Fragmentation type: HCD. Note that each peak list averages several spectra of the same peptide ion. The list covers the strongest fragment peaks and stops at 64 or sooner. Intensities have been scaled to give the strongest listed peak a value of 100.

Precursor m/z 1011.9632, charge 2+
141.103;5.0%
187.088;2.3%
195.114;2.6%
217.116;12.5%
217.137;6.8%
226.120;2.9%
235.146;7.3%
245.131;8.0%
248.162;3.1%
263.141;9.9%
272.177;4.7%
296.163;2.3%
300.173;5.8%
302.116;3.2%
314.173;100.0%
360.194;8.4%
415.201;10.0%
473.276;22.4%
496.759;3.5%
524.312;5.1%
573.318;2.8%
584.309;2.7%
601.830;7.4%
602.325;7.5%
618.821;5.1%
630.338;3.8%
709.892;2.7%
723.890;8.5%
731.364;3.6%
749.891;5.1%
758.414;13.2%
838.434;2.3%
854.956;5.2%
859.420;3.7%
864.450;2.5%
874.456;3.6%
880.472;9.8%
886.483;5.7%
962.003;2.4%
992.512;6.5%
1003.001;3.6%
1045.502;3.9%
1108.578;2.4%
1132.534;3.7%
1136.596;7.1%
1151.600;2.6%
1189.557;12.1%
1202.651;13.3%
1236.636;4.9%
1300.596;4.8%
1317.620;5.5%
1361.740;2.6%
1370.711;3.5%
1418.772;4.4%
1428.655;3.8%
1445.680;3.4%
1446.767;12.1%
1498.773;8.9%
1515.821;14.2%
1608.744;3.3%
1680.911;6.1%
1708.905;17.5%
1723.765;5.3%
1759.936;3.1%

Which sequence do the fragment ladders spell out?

Precursor (2+) at m/z 1011.9632: neutral mass 2021.912 Da.

y series, read from the C-terminus, starting from water plus a proton (19.018):
y2 248.162: +229.144 = perhaps K + T (order unknown)
y4 473.276: +225.114 = perhaps P + Q (order unknown)
y5 602.325: +129.049 = E
y6 731.364: +129.039 = E
y7 859.420: +128.056 = Q
y8 1045.502: +186.082 = W
y9 1132.534: +87.032 = S
y10 1189.557: +57.023 = G
y11 1317.620: +128.063 = Q
y12 1445.680: +128.060 = Q
y13 1608.744: +163.064 = Y
y14 1723.765: +115.021 = D
From the final y ion to the whole peptide (MH+): 299.15 = perhaps L/I + W (order unknown)

b ladder, read from the N-terminal end, beginning with a proton (1.007):
b2 300.173: +299.166 = perhaps L/I + W (order unknown)
b3 415.201: +115.028 = D

Sequence with mass gaps: [299.166]DYQQGSWQEE[225.114][229.144].

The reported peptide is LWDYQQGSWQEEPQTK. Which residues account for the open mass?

LW weighs 299.163, for the gap of 299.166.
PQ weighs 225.111, for the gap of 225.114.
TK weighs 229.143, for the gap of 229.144.
Its calculated mass is 2021.912 Da, and the precursor gives 2021.912.

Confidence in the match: near certain
What each peak is:
- 248.162: y2
- 272.177: a2
- 300.173: b2
- 415.201: b3
- 473.276: y4
- 584.309: y5-H2O
- 602.325: y5
- 731.364: y6
- 859.420: y7
- 1045.502: y8
- 1132.534: y9
- 1189.557: y10
- 1300.596: y11-NH3
- 1317.620: y11
- 1428.655: y12-NH3
- 1445.680: y12
- 1608.744: y13
- 1723.765: y14